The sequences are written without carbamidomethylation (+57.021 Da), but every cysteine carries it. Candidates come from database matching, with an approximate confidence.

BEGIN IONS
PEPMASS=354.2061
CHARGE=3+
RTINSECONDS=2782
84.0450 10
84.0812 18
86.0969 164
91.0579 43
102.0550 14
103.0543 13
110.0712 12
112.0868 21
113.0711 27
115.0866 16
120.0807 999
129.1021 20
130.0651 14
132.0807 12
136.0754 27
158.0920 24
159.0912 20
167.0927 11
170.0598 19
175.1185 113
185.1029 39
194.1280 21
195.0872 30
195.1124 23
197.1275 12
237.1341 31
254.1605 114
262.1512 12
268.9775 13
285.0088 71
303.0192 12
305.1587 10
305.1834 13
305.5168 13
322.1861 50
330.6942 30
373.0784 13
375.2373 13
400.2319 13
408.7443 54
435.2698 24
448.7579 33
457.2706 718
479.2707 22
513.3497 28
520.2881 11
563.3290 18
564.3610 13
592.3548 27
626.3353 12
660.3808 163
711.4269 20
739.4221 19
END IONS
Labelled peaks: y1 at 175.1185, y2 at 322.1861, y3 at 435.2698, y5 at 563.3290, y6 at 660.3808, y6²⁺ at 330.6942, y7²⁺ at 408.7443, y8²⁺ at 457.2706, y8³⁺ at 305.1834, b6 at 626.3353, b7 at 739.4221, y1-NH3 at 158.0920, y2-NH3 at 305.1587, y7-NH3²⁺ at 400.2319, y8-NH3²⁺ at 448.7579, a7 at 711.4269, internal-PR at 254.1605, internal-PRPGA at 479.2707, internal-PRPGAL at 592.3548, imm(L/I) at 86.0969, imm(R-NH3) at 112.0868, imm(F) at 120.0807, y8³⁺ iso1 at 305.5168
Interpretation: FPRPGALFR
Probability correct: 99%
Mods: none
Molecular formula: C51H77N15O10
Cleavages seen: 7 of 8
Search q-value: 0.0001
Observed mass: 1059.596 Da

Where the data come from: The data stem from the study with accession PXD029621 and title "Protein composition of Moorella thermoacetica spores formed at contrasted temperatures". The origin of the sample is Moorella thermoacetica ATCC 39073. Spores lysed by bead beating, proteins given a short SDS-PAGE migration and in-gel trypsin digestion; nanoLC C18 75-min gradient on a Q Exactive Plus, data-dependent HCD, label-free spectral counting. Sample details: strain: ATCC 39073; material: spores; treatment: sporulation at 55 °C; medium: meat liver agar; extract: total spore protein extract. Proteins were digested with trypsin. Run on Exactive Plus, fragmented with HCD.